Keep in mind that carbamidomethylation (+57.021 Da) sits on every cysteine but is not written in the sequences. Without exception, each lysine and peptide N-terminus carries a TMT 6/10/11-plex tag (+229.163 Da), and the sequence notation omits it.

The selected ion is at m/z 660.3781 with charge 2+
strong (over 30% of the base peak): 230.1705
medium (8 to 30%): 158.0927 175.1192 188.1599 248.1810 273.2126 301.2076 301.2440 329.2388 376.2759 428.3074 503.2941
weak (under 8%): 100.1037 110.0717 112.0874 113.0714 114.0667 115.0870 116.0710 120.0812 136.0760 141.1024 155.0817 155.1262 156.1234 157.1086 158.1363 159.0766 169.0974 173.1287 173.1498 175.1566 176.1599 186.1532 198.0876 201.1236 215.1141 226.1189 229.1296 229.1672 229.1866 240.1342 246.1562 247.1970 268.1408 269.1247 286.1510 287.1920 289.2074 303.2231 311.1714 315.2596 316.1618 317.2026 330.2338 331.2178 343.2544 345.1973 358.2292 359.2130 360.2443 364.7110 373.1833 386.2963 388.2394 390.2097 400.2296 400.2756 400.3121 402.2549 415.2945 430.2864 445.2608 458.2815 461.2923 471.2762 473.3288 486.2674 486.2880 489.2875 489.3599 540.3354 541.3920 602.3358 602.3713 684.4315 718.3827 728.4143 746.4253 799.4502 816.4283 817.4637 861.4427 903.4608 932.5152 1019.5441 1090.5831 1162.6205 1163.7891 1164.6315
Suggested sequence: ASTLGSALGSAR (99%)
Protein match: Myosin motor domain-containing protein (EHUX00137_LOCUS31755, A0A7S3T3X6)
Location: 1132-1143
Annotated peaks: {"cleaved tag": 230.17, "y1": 175.12, "b1": 301.21, "a1": 273.21, "y5": 503.29, "y1-NH3": 158.09, "b3": 489.29, "b2": 388.24, "b7": 817.46, "b4": 602.37, "imm R-NH3": 112.09, "y11": 1019.54, "b6": 746.43, "y4-NH3": 373.18, "y2-NH3": 229.13, "y2": 246.16, "b6-H2O": 728.41, "y1-H2O": 157.11, "a2": 360.24, "b7-H2O": 799.45, "y4": 390.21, "y8": 718.38, "b3-H2O": 471.28, "y3-NH3": 316.16, "y5-NH3": 486.27, "a3": 461.29, "y10": 932.52}

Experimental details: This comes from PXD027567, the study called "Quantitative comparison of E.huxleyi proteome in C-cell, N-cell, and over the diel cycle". The sample comes from Emiliania huxleyi. The proteins were cleaved with trypsin. Mass spectrometer: Q Exactive HF. Fragmentation method: HCD.